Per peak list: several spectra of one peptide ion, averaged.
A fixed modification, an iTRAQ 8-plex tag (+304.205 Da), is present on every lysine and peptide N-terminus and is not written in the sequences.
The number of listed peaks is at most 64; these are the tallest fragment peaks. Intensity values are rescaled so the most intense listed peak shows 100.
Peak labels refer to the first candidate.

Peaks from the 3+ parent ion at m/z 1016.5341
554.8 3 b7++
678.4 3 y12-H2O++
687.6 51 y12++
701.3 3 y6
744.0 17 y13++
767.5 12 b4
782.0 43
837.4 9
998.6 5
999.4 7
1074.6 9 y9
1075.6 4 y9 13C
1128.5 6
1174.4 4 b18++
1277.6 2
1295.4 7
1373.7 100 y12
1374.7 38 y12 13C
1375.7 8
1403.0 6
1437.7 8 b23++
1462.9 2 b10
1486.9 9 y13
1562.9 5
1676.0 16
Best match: SFDLPDELLQVLPSDPFEQLDVAR
Confidence: fairly confident, 90%
Chemical formula: C131[13C]7H215N32[15N]O44
Calculated mass: 3046.5806 Da
Protein match: Uncharacterized protein At4g15545 (At4g15545, Q93W28)
Residues: 21-44
Stretches of unproven order: S1-L4, P5-E7, L8-Q10, P13-D15, P16-E18, Q19-A23

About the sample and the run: Sample origin: Arabidopsis thaliana. Fragmentation used: CID. Expect fragment mass errors of up to 0.5 m/z.